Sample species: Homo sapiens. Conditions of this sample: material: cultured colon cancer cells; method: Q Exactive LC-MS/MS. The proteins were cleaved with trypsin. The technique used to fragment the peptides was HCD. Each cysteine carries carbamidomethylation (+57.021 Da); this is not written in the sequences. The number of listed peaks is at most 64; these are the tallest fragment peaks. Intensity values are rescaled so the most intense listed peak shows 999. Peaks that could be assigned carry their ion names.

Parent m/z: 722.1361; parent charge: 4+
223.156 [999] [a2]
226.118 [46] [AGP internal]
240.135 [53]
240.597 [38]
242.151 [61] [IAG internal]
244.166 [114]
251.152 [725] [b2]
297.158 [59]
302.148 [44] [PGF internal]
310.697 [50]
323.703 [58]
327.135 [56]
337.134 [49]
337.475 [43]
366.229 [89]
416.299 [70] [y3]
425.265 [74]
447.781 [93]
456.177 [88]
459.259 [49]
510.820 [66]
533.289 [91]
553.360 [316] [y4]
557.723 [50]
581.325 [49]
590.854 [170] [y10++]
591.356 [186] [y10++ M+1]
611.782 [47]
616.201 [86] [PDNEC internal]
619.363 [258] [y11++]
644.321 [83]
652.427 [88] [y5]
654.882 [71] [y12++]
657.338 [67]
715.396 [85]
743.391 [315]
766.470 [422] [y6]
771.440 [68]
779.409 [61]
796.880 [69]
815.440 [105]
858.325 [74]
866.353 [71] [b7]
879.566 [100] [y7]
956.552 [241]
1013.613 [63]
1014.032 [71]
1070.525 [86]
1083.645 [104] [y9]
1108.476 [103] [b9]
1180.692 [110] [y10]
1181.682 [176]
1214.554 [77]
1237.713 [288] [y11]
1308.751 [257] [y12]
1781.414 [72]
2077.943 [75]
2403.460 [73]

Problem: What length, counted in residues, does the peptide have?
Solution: It contains 25 residues.

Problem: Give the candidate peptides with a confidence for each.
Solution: HLPDNECIEKVEIAGPGFINVHLRK (0.99)

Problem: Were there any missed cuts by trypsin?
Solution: 2, C-terminal to K10 and R24.

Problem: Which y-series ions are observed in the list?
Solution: y3, y4, y5, y6, y7, y9, y10, y11 and y12.

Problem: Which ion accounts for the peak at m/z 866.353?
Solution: m/z 866.353 represents b7, namely the first 7 residues (HLPDNEC), charge 1+.